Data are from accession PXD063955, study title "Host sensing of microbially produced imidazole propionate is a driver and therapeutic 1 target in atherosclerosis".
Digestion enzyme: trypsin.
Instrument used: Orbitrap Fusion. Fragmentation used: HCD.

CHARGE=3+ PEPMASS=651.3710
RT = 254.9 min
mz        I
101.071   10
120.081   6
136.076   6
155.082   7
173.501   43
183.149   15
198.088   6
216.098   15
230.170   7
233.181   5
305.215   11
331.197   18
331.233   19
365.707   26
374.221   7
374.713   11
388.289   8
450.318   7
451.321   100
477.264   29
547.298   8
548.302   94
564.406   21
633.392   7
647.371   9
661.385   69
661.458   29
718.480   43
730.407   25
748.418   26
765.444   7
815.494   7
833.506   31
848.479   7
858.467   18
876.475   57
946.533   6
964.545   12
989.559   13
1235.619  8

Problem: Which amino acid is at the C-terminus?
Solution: Lysine, symbol K.

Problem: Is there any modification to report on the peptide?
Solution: Yes, it is modified: a TMTpro tag on the N-terminus and a TMTpro tag on K13.

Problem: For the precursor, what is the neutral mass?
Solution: Take the m/z, subtract 1.00728, multiply what remains by 3, and you get 1951.091 Da.

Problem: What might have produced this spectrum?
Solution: (+304.21)-GDALSQLMNGPIK(+304.21)
Match confidence: probable, 90%
Not ruled out: -

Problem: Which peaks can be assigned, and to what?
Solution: [(451.32, "y_1"), (548.30, "b_3"), (661.39, "b_4"), (876.48, "b_6"), (718.48, "y_4"), (661.46, "y_3"), (477.26, "b_2"), (748.42, "b_5"), (730.41, "b_5-H2O"), (564.41, "y_2"), (331.23, "y_3^2+"), (858.47, "b_6-H2O"), (216.10, "SQ internal"), (989.56, "b_7"), (305.22, "whole tag"), (101.07, "imm(Q)"), (155.08, "GP internal"), (815.49, "y_5-NH3"), (848.48, "a_6"), (633.39, "a_4"), (946.53, "y_6-NH3"), (198.09, "SQ-H2O internal")]

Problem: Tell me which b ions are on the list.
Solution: b2, b3, b4, b5, b6 and b7.